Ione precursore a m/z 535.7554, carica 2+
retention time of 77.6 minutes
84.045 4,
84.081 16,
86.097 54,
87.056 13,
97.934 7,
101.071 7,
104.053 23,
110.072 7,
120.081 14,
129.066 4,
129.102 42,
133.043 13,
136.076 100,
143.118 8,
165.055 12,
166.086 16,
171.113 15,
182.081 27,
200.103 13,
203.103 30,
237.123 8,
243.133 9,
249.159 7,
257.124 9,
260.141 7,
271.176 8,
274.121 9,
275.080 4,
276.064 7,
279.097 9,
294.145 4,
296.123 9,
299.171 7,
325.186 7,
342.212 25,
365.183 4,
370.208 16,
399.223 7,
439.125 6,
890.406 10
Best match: MKLELC(+57.02)NY (confidence 0.50)
Neutral mass: 1069.496 Da
Fragment ions: immonium E-H2O at 84.045; immonium K-NH3 at 84.081; immonium L/I at 86.097; immonium N at 87.056; immonium M at 104.053; immonium C(cam) at 133.043; immonium Y at 136.076; y1 at 182.081; internal-LE at 243.133; b2 at 260.141; internal-LC(+57.02) at 274.121; internal-C(+57.02)N at 275.080; y2-NH3 at 279.097; y2 at 296.123; b5-H2O(2+) at 299.171; y3-NH3 at 439.125

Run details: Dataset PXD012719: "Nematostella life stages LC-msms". The analysed material came from Nematostella vectensis. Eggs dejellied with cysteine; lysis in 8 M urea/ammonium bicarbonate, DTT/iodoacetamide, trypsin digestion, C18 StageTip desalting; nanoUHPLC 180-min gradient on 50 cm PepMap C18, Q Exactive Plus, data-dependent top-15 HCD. The sample was digested using trypsin. The technique used to fragment the peptides was HCD.